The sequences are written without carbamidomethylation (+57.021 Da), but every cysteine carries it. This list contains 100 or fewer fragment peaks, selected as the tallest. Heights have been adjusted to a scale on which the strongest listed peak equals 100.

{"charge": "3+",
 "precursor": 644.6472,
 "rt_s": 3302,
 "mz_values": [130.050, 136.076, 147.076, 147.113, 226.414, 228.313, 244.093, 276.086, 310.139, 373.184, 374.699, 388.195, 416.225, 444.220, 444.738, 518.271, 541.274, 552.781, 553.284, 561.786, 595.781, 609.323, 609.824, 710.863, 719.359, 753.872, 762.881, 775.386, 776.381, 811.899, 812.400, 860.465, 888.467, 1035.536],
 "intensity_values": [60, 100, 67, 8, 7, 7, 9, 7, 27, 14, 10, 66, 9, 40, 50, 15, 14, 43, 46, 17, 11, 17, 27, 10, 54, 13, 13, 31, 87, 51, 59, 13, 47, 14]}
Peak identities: y1 +Q = 147.076; y2 +Y = 310.139; b3 +RSE = 373.184; b4 +A = 444.220; b5 +P = 541.274; b7 +PH = 775.386; b7++ = 388.195; b8 +I = 888.467; b8++ = 444.738; b9 +F = 1035.536; b9++ = 518.271; b10++ +S = 561.786; b13++ +ISD = 719.359; b14++ +N = 776.381; b15++ +A = 811.899; y1-NH3 = 130.050; b10-H2O++ = 552.781; b11-H2O++ = 609.323; a4 = 416.225; imm. Y = 136.076; b10-H2O++ isotope = 553.284; b15++ isotope = 812.400
Proposed sequence: RSEAPPHIFSISDNAYQ - 0.99
Mods: none | Chemical formula: C85H126N24O28 | Theoretical neutral mass: 1930.9173 Da | Mass error: +1.3 ppm | Share of listed intensity explained: 87% | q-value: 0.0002 | Stretches of unproven order: R1-E3, P6-H7, I11-D13

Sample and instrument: The biological material was derived from Mus musculus. Sample details: material: soleus muscle fiber sarcoplasm, laser-microdissected; extract: tryptic digest. enzyme=trypsin. The instrument used was Q Exactive.